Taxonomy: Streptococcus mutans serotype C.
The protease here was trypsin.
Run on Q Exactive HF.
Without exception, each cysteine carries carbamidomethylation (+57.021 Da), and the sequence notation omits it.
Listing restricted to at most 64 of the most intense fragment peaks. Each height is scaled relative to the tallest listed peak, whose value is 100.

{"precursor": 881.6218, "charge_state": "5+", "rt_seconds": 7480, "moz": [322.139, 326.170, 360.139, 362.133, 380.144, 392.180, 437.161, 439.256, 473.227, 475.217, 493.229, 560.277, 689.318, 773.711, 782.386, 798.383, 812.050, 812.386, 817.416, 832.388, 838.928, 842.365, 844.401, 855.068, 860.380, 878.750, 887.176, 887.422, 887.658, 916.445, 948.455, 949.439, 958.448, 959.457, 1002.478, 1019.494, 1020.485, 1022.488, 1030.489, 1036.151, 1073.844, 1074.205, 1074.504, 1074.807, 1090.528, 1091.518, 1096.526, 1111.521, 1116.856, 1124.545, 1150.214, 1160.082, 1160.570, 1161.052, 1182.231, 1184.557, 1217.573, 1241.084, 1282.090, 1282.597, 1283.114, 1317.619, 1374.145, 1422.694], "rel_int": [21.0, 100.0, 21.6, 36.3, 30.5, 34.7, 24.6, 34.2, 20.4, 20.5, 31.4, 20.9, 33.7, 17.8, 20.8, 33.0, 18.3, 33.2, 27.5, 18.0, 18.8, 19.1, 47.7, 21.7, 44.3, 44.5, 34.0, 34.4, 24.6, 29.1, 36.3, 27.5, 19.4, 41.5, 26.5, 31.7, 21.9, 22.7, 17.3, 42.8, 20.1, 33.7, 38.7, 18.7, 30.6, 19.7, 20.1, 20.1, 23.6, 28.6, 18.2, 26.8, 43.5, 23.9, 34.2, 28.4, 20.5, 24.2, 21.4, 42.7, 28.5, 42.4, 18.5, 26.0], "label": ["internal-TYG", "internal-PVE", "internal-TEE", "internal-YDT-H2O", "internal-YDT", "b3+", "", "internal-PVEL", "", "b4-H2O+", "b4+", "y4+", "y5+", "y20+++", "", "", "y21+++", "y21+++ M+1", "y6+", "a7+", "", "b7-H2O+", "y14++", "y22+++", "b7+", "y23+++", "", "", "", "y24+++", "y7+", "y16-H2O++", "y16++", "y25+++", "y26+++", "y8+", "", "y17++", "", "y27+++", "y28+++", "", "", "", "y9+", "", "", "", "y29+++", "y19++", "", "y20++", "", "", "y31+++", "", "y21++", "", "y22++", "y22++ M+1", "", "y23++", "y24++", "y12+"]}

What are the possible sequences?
{"LYDTYGFPVELTEELAEDAGFKIDHQGFQAAMKEQQER": 0.99}

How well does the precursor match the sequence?
Computed m/z 881.6211, giving +0.8 ppm error.